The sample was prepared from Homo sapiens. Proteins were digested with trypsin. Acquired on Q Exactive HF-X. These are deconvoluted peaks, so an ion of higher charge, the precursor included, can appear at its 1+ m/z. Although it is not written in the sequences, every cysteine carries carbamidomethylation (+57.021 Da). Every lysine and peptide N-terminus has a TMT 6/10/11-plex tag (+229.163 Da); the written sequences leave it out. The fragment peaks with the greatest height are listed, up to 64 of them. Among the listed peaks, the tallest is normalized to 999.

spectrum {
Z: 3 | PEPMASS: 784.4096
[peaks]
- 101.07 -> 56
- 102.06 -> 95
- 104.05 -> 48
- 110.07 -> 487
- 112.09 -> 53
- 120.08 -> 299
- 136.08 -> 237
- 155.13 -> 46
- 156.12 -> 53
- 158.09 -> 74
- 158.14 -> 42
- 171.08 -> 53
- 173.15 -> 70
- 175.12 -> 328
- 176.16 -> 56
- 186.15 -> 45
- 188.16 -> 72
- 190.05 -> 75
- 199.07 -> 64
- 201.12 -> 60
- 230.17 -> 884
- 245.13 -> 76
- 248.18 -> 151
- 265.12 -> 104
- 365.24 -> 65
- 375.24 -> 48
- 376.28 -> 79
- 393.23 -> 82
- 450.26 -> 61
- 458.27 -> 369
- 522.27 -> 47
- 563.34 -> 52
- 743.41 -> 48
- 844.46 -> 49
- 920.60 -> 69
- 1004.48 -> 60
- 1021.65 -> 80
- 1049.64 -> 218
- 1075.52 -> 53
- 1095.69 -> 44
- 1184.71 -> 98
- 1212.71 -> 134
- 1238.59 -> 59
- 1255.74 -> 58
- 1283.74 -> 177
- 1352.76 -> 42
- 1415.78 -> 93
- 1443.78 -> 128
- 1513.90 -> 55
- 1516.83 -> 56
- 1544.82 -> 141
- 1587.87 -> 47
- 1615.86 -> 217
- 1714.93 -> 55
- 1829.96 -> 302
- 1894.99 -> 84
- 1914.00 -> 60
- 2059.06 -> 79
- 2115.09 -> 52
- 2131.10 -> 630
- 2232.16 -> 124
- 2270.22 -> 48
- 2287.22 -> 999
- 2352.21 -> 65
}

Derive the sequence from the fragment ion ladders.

Precursor m/z 784.4096 at 3+ works out to 2350.207 Da neutral mass.

From the C-terminus, the y series, with water plus one proton (19.018) as its origin:
y1 175.12: +156.10 = R
y3 375.24: +200.12 = perhaps L/I + S, or T + V (order unknown)
y4 522.27: +147.03 = M(+15.99)
How far from the last y ion to MH+? 1828.94 = a gap, left open

b series, read from the N-terminus, beginning at a proton (1.007):
b1 393.23: +392.22 = Y with the terminal +229.16
b2 450.26: +57.03 = G
b3 563.34: +113.08 = L/I
b4 920.60: +357.26 = K(+229.16)
b5 1049.64: +129.04 = E
b6 1212.71: +163.07 = Y
b7 1283.74: +71.03 = A
b8 1443.78: +160.04 = C(+57.02)
b9 1544.82: +101.04 = T
b10 1615.86: +71.04 = A
b11 1714.93: +99.07 = V
b12 1829.96: +115.03 = D

Sequence with mass gaps: YGLKEYACTAVDM[Oxidation]<200.12>R. Any L could be I.

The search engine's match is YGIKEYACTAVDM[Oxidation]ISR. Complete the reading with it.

- IS: calculated 200.116, observed 200.12
Total: 2350.207 Da calculated, 2350.207 Da from the precursor.

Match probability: 99%
Peak labels: y1 +R (175.12), y3 +IS (375.24), y4 +M[Oxidation] (522.27), b1 +Y (393.23), b2 +G (450.26), b3 +I (563.34), b4 +K (920.60), b5 +E (1049.64), b6 +Y (1212.71), b7 +A (1283.74), b8 +C (1443.78), b9 +T (1544.82), b10 +A (1615.86), b11 +V (1714.93), b12 +D (1829.96), y1-NH3 (158.09), y2-NH3 (245.13), y4-CH4SO (458.27), y7-CH4SO (743.41), y8-CH4SO (844.46), y9-CH4SO (1004.48), y10-CH4SO (1075.52), y11-CH4SO (1238.59), y15-CH4SO (1894.99), a1 (365.24), a5 (1021.65), a6 (1184.71), a7 (1255.74), a8 (1415.78), a9 (1516.83), a10 (1587.87), Imm-E (102.06), Imm-M (104.05), Imm-R-NH3 (112.09), Imm-Y (136.08), whole tag (230.17)